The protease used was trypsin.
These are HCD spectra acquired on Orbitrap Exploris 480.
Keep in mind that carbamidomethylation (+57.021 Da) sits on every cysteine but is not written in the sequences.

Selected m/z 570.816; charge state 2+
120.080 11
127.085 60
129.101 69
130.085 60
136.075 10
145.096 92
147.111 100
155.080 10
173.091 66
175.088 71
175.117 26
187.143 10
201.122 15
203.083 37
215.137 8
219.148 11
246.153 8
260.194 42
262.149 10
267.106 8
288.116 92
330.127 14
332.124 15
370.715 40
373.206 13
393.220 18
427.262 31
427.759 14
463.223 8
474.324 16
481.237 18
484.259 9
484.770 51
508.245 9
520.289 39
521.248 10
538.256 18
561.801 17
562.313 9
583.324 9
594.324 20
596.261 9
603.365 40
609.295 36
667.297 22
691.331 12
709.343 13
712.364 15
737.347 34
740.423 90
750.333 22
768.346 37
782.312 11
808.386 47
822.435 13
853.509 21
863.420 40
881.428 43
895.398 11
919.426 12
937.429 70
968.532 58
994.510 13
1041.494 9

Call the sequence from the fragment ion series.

At charge 2+, a precursor m/z of 570.816 gives a neutral mass of 1139.617 Da.

y series read C-terminus first; origin at water plus a proton (19.018):
y1 147.111: +128.093 = K
y2 260.194: +113.083 = L/I
y4 474.324: +214.130 = a mass that would fit L/I + T
y5 603.365: +129.041 = E
y6 740.423: +137.058 = H
y7 853.509: +113.086 = L/I
y8 968.532: +115.023 = D
MH+ minus the last y ion: 172.09 = a mass that would fit A + T

Reading from the N-terminal end, the b series starts at a proton (1.007):
b2 173.091: +172.084 = a mass that would fit A + T
b3 288.116: +115.025 = D
b5 538.256: +250.140 = a mass that would fit H + L/I
b6 667.297: +129.041 = E
b7 768.346: +101.049 = T
b8 881.428: +113.082 = L/I
b9 994.510: +113.082 = L/I
From the end of the b ladder to the whole peptide (MH+, less water): 128.10 = K

Result: [172.084]DLHETLLK, incomplete where a mass is shown. Each L may be isoleucine.

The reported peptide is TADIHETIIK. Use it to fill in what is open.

The gap of 172.084 is TA, calculated 172.085.
The peptide's calculated mass is 1139.619 Da.

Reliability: 99%
Labelled peaks: 129.101 (y1-H2O), 130.085 (y1-NH3), 145.096 (a2), 147.111 (y1), 155.080 (b2-H2O), 173.091 (b2), 187.143 (int. TI-CO), 215.137 (int. TI), 260.194 (y2), 267.106 (int. HE), 288.116 (b3), 370.715 (y6^2), 474.324 (y4), 481.237 (int. IHET), 484.770 (y8^2), 520.289 (y9^2), 538.256 (b5), 561.801 (precursor-H2O^2), 603.365 (y5), 667.297 (b6), 740.423 (y6), 750.333 (b7-H2O), 768.346 (b7), 853.509 (y7), 863.420 (b8-H2O), 881.428 (b8), 968.532 (y8), 994.510 (b9)